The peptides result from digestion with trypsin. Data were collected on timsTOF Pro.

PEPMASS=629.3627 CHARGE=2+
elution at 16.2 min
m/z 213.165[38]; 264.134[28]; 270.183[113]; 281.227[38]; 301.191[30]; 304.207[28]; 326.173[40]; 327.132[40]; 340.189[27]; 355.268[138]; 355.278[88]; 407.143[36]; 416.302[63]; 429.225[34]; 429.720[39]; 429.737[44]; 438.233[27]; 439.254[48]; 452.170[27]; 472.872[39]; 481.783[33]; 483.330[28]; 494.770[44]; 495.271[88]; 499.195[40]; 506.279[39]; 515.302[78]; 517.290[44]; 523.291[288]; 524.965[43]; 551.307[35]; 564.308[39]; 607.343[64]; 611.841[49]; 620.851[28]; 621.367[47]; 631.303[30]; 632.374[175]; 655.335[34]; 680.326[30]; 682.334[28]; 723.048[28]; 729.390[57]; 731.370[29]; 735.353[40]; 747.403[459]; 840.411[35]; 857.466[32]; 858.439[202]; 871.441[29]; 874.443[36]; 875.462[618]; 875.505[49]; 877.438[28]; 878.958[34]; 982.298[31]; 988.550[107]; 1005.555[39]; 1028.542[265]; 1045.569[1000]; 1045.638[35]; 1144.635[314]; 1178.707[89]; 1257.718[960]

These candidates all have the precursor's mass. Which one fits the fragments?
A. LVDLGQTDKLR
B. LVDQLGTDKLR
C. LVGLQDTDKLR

C, LVGLQDTDKLR. The b and y ion matches total 5 for A, 5 for B and 11 for C.

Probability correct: 99%
Fragment annotation:
* 270.183 = b3
* 416.302 = y3
* 429.225 = y7-18^2+
* 429.720 = y7-17^2+
* 438.233 = y7^2+
* 494.770 = y8^2+
* 523.291 = y9^2+
* 564.308 = y10-17^2+
* 620.851 = precursor-17^2+
* 632.374 = y5
* 729.390 = y6-18
* 747.403 = y6
* 858.439 = y7-17
* 875.462 = y7
* 988.550 = y8
* 1028.542 = y9-17
* 1045.569 = y9
* 1144.635 = y10
* 1257.718 = precursor